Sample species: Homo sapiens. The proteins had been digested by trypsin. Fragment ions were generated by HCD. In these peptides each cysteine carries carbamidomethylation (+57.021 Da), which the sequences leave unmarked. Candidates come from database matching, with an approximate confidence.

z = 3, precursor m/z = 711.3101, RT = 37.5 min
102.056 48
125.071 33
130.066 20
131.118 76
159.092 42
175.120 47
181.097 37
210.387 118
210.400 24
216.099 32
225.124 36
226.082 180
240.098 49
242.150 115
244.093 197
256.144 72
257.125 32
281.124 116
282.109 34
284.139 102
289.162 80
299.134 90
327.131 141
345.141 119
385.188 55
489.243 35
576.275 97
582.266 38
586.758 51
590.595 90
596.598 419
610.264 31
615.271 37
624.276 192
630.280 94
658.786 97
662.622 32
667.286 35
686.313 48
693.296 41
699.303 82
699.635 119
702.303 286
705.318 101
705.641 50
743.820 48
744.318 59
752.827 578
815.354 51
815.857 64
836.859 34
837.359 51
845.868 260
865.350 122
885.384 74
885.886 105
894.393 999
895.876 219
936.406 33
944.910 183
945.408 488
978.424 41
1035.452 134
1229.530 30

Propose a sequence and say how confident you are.
ENTPWTSSGHGLCESAENR
Chance of being right: 99%
Runners-up: none

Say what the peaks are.
175.120 → y1 +R
289.162 → y2 +N
489.243 → y4 +AE
576.275 → y5 +S
705.318 → y6 +E
865.350 → y7 +C
978.424 → y8 +L
1035.452 → y9 +G
586.758 → y10++ +H
1229.530 → y11 +G
615.271 → y11++
658.786 → y12++ +S
702.303 → y13++ +S
752.827 → y14++ +T
845.868 → y15++ +W
894.393 → y16++ +P
596.598 → y16+++
944.910 → y17++ +T
630.280 → y17+++
244.093 → b2 +EN
345.141 → b3 +T
693.296 → y13-H2O++
743.820 → y14-H2O++
744.318 → y14-NH3++
836.859 → y15-H2O++
837.359 → y15-NH3++
885.886 → y16-NH3++
936.406 → y17-NH3++
226.082 → b2-H2O
327.131 → b3-H2O
610.264 → b5-H2O
102.056 → a1
216.099 → a2
705.641 → parent-NH3+++
256.144 → internal PW-CO
284.139 → internal PW
385.188 → internal TPW
159.092 → Imm-W